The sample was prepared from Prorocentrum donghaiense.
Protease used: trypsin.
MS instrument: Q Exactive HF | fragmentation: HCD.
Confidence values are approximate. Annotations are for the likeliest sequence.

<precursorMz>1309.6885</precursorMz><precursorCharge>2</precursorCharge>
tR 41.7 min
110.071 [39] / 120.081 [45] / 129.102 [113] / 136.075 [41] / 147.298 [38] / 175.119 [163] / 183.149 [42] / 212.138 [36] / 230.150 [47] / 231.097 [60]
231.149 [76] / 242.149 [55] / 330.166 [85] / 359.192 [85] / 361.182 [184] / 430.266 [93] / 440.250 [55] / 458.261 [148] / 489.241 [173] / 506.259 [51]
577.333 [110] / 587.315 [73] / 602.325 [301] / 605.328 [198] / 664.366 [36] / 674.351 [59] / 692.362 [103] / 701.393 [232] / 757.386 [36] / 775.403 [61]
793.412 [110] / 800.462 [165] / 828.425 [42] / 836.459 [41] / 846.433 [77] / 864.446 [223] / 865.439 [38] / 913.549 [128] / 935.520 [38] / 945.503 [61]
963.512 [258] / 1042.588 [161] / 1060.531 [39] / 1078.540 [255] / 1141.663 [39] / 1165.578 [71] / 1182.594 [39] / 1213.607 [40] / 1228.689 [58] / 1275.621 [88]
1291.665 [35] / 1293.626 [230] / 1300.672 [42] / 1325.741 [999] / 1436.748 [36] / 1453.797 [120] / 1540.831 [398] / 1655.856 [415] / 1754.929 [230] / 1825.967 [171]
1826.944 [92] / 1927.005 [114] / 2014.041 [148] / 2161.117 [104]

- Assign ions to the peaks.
  120.08 F immonium, 175.12 y1, 212.14 b2-H2O, 230.15 b2, 231.10 TE internal, 242.15 LQ internal, 330.17 TEV internal, 359.19 b3, 361.18 y3, 430.27 a4, 440.25 b4-H2O, 458.26 b4, 489.24 y4, 577.33 a5, 587.32 b5-H2O, 602.33 y5, 605.33 b5, 664.37 a6, 674.35 b6-H2O, 692.36 b6, 701.39 y6, 775.40 b7-H2O, 793.41 b7, 800.46 y7, 846.43 b8-H2O, 864.45 b8, 913.55 y8, 935.52 a9, 945.50 b9-H2O, 963.51 b9, 1042.59 y9, 1060.53 b10-H2O, 1078.54 b10, 1141.66 y10, 1165.58 b11, 1228.69 y11, 1275.62 b12-H2O, 1293.63 b12, 1300.67 prec-H2O++, 1325.74 y12, 1453.80 y13, 1540.83 y14, 1655.86 y15, 1754.93 y16, 1825.97 y17, 1927.01 y18, 2014.04 y19, 2161.12 y20

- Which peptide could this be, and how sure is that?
  KTEVFSTAVDSQPSVEIVVLQGER (0.99)

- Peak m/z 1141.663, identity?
  m/z: 1141.663 | Ion: y10 | Description: the last 10 residues (VEIVVLQGER), charge 1+

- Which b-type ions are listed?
  b2, b3, b4, b5, b6, b7, b8, b9, b10, b11 and b12.

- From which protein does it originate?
  Uncharacterized protein (PCOR1329_LOCUS51729, A0ABN9UVS5, Prorocentrum cordatum), residues 1045 to 1068 (other genes whose proteins hold it: 3).